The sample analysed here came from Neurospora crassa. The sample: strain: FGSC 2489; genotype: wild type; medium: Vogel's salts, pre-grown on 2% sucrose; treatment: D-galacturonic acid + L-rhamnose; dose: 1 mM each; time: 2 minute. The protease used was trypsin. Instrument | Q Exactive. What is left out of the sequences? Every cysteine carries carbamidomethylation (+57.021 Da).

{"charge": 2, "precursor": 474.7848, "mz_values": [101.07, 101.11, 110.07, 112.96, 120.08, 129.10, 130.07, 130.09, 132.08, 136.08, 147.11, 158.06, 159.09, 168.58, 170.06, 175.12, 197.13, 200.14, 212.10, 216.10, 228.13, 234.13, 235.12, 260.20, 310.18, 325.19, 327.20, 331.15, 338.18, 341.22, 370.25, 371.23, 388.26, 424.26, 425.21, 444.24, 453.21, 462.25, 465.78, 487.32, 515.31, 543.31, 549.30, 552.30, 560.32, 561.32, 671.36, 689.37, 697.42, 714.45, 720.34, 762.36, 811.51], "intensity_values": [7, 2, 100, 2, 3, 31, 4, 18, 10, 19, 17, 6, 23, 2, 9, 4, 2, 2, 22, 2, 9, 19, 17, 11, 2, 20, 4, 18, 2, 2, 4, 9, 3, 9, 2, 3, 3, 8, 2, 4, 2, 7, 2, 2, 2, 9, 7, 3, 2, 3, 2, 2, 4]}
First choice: HPNIVQLK (prob. 99%)
Formula: C43H73N13O11 | Monoisotopic mass: 947.5553 Da | Error: -0.2 ppm | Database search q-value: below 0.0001 | Protein: Protein kinase gsk3 (prk-1, V5ILY7) | Position in protein: 85-92 | Taxon: Neurospora crassa | Observed mass: 947.555 Da
Annotated peaks: 110.07 is imm H | 129.10 is y1-H2O | 212.10 is int(PN) | 325.19 is int(PNI) | 331.15 is b3-H2O | 130.09 is y1-NH3 | 235.12 is b2 | 147.11 is y1 | 260.20 is y2 | 561.32 is b5 | 371.23 is y3-NH3 | 228.13 is int(NI) | 424.26 is int(PNIV) | 462.25 is b4 | 671.36 is b6-H2O | 101.07 is imm Q | 543.31 is b5-H2O | 811.51 is y7 | 487.32 is y4 | 370.25 is y3-H2O | 327.20 is int(NIV) | 388.26 is y3 | 444.24 is b4-H2O | 714.45 is y6 | 689.37 is b6 | 465.78 is precursor-H2O++ | 341.22 is int(IVQ) | 697.42 is y6-NH3 | 200.14 is int(NI-CO) | 101.11 is imm K